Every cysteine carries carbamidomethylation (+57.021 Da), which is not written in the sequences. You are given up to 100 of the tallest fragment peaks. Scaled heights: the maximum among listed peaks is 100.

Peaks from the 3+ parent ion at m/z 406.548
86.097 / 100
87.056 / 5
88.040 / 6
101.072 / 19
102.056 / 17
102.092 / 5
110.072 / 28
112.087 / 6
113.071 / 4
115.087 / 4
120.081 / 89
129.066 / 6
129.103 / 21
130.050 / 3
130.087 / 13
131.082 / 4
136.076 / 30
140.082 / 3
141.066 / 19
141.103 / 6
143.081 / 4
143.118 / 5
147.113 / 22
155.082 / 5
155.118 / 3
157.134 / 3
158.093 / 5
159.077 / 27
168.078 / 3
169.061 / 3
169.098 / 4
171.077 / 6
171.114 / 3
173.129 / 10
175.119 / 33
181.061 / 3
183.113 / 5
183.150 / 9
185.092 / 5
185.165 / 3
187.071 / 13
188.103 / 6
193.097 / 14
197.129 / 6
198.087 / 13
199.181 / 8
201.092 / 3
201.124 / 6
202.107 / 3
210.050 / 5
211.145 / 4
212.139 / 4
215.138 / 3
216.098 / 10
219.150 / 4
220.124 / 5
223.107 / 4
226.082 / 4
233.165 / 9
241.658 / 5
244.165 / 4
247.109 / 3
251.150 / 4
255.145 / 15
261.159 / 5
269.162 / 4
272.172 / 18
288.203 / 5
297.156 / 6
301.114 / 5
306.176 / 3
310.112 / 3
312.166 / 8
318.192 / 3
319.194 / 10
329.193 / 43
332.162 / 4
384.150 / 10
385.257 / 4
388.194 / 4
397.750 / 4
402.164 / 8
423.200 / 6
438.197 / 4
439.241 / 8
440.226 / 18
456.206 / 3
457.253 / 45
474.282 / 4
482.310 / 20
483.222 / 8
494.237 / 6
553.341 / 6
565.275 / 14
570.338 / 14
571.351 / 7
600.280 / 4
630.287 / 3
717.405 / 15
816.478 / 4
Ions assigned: 86.10 is imm L/I; 87.06 is imm N; 101.07 is imm Q; 102.06 is imm E; 112.09 is imm R-NH3; 120.08 is imm F; 155.08 is int(GP); 158.09 is y1-NH3; 159.08 is a2; 169.06 is b2-H2O; 173.13 is int(TV-CO); 175.12 is y1; 183.11 is int(TV-H2O); 187.07 is b2; 188.10 is int(NT-CO); 198.09 is int(NT-H2O); 201.12 is int(TV); 216.10 is int(NT); 233.17 is int(FL-CO); 255.15 is y2-NH3; 261.16 is int(FL); 272.17 is y2; 301.11 is b3; 312.17 is y3-NH3; 329.19 is y3; 384.15 is b4-H2O; 402.16 is b4; 439.24 is y4-H2O; 440.23 is y4-NH3; 457.25 is y4; 483.22 is b5-H2O; 570.34 is y5; 630.29 is b6-H2O; 717.41 is y6; 816.48 is y7
First choice: GENTVFLQGPR (confident)
Molecular formula: C53H84N16O17
Theoretical neutral mass: 1216.6200 Da
Bond coverage: 9 of 10
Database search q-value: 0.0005
From protein: Large ribosomal subunit protein eL18 (rpl-18, O45946)
Protein positions: 133-143
Protein's organism: Caenorhabditis elegans
Residues whose order the peaks leave open: G1-E2

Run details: The study's record names Caenorhabditis elegans and Homo sapiens. Digested with trypsin. Instrument and fragmentation method: Q Exactive HF, HCD.